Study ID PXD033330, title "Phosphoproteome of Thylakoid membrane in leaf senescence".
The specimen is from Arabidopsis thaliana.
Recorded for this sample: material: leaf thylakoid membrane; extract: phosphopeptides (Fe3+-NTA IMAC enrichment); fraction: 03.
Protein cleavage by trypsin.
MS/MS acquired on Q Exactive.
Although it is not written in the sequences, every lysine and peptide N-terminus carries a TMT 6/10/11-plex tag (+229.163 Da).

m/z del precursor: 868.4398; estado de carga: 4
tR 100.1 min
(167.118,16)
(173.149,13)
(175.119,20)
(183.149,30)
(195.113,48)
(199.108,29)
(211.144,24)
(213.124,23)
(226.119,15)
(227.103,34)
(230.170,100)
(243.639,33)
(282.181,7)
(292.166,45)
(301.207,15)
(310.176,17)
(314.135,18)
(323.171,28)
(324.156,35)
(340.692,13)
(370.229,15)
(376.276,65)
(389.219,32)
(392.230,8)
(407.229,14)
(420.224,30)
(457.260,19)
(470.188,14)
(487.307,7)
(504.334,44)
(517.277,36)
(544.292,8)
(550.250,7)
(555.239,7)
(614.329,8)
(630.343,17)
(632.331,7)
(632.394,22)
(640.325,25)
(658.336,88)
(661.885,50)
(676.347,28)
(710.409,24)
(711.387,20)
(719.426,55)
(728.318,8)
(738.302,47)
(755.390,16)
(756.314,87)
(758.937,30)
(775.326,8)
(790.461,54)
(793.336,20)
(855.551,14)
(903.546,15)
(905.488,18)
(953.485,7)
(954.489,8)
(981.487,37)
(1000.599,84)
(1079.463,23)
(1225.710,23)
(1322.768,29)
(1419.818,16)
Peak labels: 230.170 [tag ion], 658.336 [b5-H3PO4], 756.314 [b5], 1000.599 [y7], 376.276 [y1], 719.426 [y4], 790.461 [y5], 661.885 [y10++], 195.113 [internal-PP], 738.302 [b5-H2O], 292.166 [internal-PPP], 504.334 [y2], 981.487 [b8-H3PO4], 517.277 [internal-PPPPQ], 324.156 [internal-PPE], 227.103 [internal-PE], 389.219 [internal-PPPP], 758.937 [y12++], 420.224 [internal-PPPQ], 183.149 [internal-PL-CO], 1322.768 [y10], 199.108 [internal-PE-CO], 323.171 [internal-PPQ], 710.409 [y11++], 211.144 [internal-PL], 1079.463 [b8], 1225.710 [y9], 632.394 [y3], 457.260 [b3-H3PO4], 314.135 [internal-PES], 755.390 [b6-H3PO4], 1419.818 [y11], 167.118 [internal-PP-CO], 226.119 [internal-PQ], 370.229 [b2-H3PO4], 903.546 [y6], 301.207 [b1], 728.318 [a5], 544.292 [b4-H3PO4], 614.329 [internal-PPPPPQ], 282.181 [internal-PLA], 555.239 [b3], 487.307 [y2-NH3], 550.250 [internal-PPEPE]
Top hit: AS(ph)SSNPPEPESSSPPPPPPPPQPLASQQK [80%]; or ASS(ph)SNPPEPESSSPPPPPPPPQPLASQQK [20%]
The fragments leave the site open.
From protein: Peptidyl-prolyl cis-trans isomerase FKBP17-2, chloroplastic (FKBP17-2, Q9LDY5) | Position in protein: 29-57 | Species: Arabidopsis thaliana | Measured neutral mass: 3469.730 Da